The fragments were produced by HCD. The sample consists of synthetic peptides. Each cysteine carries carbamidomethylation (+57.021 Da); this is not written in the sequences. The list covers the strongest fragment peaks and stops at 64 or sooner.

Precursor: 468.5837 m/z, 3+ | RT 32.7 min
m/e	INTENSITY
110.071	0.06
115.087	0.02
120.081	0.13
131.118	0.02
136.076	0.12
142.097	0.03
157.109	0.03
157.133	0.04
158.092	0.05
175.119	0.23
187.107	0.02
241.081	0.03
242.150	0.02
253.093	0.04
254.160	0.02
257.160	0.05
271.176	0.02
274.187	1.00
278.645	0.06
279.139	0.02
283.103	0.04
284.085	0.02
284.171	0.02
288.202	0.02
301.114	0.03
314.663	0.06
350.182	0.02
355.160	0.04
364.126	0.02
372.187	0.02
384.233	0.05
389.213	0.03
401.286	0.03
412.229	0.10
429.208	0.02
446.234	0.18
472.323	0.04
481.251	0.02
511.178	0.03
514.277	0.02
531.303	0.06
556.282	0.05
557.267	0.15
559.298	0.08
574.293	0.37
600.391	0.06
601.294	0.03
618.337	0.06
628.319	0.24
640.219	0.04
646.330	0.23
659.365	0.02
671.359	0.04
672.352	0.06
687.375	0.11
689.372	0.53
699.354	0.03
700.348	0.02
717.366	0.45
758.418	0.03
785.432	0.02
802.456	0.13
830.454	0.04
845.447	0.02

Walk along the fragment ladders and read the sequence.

For precursor m/z 468.5837 and charge 3+: neutral mass 1402.729 Da.

y series, read from the C-terminus, beginning at water plus a proton (19.018):
y1 175.119: +156.101 = R
y2 274.187: +99.068 = V
y3 389.213: +115.026 = D
y4 446.234: +57.021 = G
y5 574.293: +128.059 = Q
y6 687.375: +113.082 = L/I
y7 758.418: +71.043 = A
y8 845.447: +87.029 = S
Spacing between the final y ion and MH+: 558.29 = residues left unassigned

Take a proton (1.007) as the start and read the b series from the N-terminus:
b2 254.160: +253.153 = a gap that could be P + R
b4 412.229: +158.069 = a gap that could be A + S, or G + T
b5 559.298: +147.069 = F
b6 646.330: +87.032 = S
b7 717.366: +71.036 = A
b8 830.454: +113.088 = L/I

What the steps support is <253.153><158.069>FSALQGDVR; they leave the rest open. L = Leu or Ile.

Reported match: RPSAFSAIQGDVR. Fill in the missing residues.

253.153: RP, 253.154 by calculation
158.069: SA, 158.069 by calculation
Calculated mass 1402.732 Da; observed 1402.729 Da.

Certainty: high
Matched peaks:
274.187	y2
689.372	a7
717.366	b7
574.293	y5
628.319	b6-H2O
175.119	y1
646.330	b6
446.234	y4
557.267	y5-NH3
802.456	a8
120.081	immonium F
687.375	y6
412.229	b4
559.298	b5
278.645	y5-H2O++
618.337	a6
314.663	b6-H2O++
531.303	a5
257.160	y2-NH3
556.282	y5-H2O
158.092	y1-NH3
384.233	a4
830.454	b8
389.213	y3
699.354	b7-H2O
157.109	y1-H2O
758.418	y7
301.114	internal QGD
279.139	y5-NH3++
254.160	b2
429.208	y4-NH3
242.150	internal IQ
372.187	y3-NH3
350.182	b7-H2O++
845.447	y8